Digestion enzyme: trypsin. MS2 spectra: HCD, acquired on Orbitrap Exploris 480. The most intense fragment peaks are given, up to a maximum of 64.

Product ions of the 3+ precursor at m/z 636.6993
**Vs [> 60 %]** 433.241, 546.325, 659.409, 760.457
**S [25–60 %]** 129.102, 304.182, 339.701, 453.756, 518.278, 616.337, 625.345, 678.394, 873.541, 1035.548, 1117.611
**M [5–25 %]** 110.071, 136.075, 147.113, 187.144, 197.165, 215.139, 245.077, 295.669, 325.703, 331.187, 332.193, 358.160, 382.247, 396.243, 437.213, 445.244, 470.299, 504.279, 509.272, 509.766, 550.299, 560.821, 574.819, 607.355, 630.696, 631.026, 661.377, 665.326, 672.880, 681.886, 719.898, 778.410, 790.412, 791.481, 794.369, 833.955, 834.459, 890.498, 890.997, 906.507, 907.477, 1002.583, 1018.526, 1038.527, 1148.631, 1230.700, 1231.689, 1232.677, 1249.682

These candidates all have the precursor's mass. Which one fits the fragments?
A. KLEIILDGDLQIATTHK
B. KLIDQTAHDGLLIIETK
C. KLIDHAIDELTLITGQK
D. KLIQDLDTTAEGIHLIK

C fits best.

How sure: secure
Annotation: 110.071 is imm. H, 129.102 is y1-H2O, 147.113 is y1, 187.144 is int LT-CO, 215.139 is int LT, 245.077 is int DE, 295.669 is b5-NH3^2, 304.182 is b5^2, 331.187 is b6-NH3^2, 332.193 is y3, 339.701 is b6^2, 358.160 is int IDE, 396.243 is b7^2, 433.241 is y4, 437.213 is int IDHA, 445.244 is b8-NH3^2, 453.756 is b8^2, 470.299 is b4, 509.272 is b9-H2O^2, 509.766 is b9-NH3^2, 518.278 is b9^2, 546.325 is y5, 550.299 is y10-H2O^2, 574.819 is b10^2, 607.355 is b5, 616.337 is b11-H2O^2, 625.345 is b11^2, 630.696 is prec-H2O^3, 631.026 is prec-NH3^3, 659.409 is y6, 672.880 is b12-H2O^2, 678.394 is b6, 681.886 is b12^2, 719.898 is y13^2, 760.457 is y7, 791.481 is b7, 833.955 is y15^2, 834.459 is y15^2 M+1, 873.541 is y8, 890.498 is y16^2, 890.997 is y16^2 M+1, 906.507 is b8, 1002.583 is y9, 1018.526 is b9-NH3, 1035.548 is b9, 1117.611 is y10, 1148.631 is b10, 1230.700 is y11, 1249.682 is b11